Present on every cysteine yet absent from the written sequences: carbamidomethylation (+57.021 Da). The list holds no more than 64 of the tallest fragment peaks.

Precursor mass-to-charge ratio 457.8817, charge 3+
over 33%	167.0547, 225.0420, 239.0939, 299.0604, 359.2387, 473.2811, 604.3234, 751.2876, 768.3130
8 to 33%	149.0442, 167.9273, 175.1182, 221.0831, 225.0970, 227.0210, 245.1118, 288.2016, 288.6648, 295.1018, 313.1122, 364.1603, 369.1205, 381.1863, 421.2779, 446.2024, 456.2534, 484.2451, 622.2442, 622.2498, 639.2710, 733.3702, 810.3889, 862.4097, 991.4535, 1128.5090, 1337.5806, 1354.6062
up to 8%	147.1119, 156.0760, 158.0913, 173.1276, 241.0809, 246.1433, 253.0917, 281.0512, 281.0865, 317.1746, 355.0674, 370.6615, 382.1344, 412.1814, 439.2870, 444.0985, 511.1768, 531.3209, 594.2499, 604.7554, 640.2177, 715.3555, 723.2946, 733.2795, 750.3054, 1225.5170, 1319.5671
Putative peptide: KN[Deamidated]HEEEMNALR
Certainty: likely, 75%
Assignments: 175.12 -> y1 | 288.20 -> y2 | 359.24 -> y3 | 473.28 -> y4 | 604.32 -> y5 | 733.37 -> y6 | 862.41 -> y7 | 991.45 -> y8 | 1128.51 -> y9 | 381.19 -> b3 | 639.27 -> b5 | 768.31 -> b6 | 158.09 -> y1-NH3 | 456.25 -> y4-NH3 | 715.36 -> y6-H2O | 1225.52 -> y10-H2O | 364.16 -> b3-NH3 | 622.24 -> b5-NH3 | 750.31 -> b6-H2O | 751.29 -> b6-NH3 | 225.10 -> internal N[Deamidated]H-CO | 253.09 -> internal N[Deamidated]H | 382.13 -> internal N[Deamidated]HE | 511.18 -> internal N[Deamidated]HEE

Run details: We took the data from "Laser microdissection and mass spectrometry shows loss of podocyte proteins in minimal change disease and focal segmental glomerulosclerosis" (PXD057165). The sample was obtained from Homo sapiens. Peptides were produced with trypsin as the protease. The experiment used Q Exactive as its mass spectrometer.